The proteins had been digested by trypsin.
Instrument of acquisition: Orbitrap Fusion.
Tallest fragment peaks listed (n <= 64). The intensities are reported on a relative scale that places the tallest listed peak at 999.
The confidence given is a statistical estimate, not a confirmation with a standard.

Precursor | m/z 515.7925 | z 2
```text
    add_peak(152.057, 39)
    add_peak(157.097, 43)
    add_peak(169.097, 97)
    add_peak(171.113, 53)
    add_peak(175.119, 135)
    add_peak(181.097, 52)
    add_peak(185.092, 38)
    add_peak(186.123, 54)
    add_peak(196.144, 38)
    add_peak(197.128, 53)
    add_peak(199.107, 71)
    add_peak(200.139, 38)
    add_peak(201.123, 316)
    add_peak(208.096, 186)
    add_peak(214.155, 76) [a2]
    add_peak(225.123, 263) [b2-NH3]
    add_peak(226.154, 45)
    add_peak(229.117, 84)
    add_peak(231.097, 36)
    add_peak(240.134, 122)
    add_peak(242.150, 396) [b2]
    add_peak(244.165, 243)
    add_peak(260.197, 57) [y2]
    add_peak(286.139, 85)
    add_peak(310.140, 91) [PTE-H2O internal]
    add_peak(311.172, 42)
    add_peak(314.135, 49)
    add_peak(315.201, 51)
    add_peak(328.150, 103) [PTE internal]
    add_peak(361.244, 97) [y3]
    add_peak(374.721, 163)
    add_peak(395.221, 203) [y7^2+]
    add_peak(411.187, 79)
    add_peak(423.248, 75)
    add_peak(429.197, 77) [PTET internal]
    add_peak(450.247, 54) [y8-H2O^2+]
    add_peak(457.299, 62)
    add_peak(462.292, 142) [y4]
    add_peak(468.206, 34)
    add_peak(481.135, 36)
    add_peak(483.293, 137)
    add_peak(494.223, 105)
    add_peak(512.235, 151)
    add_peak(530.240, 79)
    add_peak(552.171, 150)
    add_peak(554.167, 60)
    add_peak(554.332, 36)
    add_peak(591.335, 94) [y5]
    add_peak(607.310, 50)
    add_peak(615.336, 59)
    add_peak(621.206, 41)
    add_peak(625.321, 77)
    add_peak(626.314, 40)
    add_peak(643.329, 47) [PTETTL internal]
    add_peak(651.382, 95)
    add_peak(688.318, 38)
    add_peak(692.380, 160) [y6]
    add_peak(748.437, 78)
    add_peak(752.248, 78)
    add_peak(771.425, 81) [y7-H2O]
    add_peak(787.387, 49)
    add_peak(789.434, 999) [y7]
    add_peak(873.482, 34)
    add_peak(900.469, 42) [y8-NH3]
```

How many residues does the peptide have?
9 residues long.

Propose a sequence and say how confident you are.
LQPTETTLK (prob. 99%)

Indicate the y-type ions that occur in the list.
y2, y3, y4, y5, y6 and y7.

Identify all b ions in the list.
b2.

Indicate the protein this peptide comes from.
Phenylalanine--tRNA ligase beta subunit (pheT, Q5LMS3, Ruegeria pomeroyi), residues 765 to 773.